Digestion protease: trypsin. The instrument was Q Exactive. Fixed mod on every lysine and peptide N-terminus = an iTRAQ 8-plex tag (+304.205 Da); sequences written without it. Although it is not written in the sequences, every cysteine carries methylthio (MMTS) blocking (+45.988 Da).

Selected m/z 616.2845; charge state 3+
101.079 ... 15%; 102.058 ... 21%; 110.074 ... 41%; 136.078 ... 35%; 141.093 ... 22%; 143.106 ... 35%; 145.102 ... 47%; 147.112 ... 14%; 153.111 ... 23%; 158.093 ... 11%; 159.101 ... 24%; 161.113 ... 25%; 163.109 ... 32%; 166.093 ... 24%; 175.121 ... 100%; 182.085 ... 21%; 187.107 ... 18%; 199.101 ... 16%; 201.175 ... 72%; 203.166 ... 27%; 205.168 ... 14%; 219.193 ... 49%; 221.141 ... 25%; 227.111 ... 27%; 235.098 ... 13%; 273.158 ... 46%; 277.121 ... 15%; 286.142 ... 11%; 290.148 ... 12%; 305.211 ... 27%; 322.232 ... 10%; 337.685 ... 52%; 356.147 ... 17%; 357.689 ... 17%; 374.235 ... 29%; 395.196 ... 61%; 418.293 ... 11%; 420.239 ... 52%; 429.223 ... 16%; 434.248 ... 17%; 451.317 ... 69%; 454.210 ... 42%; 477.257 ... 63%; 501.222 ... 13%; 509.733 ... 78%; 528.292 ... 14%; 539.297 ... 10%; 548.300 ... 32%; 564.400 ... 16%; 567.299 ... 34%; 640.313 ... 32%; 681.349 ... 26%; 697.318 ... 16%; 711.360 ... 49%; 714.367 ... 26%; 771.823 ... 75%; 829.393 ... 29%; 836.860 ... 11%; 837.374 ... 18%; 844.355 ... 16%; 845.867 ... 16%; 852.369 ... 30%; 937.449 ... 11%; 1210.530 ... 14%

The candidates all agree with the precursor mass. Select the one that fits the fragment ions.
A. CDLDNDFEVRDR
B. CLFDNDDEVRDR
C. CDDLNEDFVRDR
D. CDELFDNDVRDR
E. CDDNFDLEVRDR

CLFDNDDEVRDR, labeled B.

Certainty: confident
Peak labels: 175.12 y1; 290.15 y2; 273.16 y4²⁺; 337.69 y5²⁺; 395.20 y6²⁺; 509.73 y8²⁺; 697.32 y11²⁺; 454.21 b1; 567.30 b2; 714.37 b3; 829.39 b4; 836.86 b11²⁺; 158.09 y1-NH3; 429.22 y3-NH3; 528.29 y4-NH3; 501.22 y8-NH3²⁺; 539.30 a2